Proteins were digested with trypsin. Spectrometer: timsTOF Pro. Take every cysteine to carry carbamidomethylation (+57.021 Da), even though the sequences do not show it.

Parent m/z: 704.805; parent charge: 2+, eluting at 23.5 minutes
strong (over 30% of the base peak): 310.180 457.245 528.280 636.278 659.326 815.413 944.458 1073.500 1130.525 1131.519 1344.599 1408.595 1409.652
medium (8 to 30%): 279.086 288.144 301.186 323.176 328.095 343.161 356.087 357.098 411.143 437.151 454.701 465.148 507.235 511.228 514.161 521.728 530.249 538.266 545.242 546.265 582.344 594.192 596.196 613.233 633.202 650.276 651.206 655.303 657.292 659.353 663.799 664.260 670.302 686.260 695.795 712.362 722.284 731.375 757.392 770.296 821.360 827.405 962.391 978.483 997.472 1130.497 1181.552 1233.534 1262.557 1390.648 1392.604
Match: M[+15.9949]MGEEGVMAFYK
Chance of being right: 0.75
Runners-up: MM[+15.9949]GEEGVMAFYK - 0.20
These differ only in where the modification sits.
Ions assigned, assuming the first: 815.413 is y7, 659.326 is y5, 1408.595 is p, 457.245 is y3, 1073.500 is y9, 944.458 is y8, 528.280 is y4, 1130.525 is y10, 310.180 is y2, 465.148 is b4, 594.192 is b5, 437.151 is a4, 633.202 is b6-H2O, 279.086 is b2, 651.206 is b6, 695.795 is p-H2O²⁺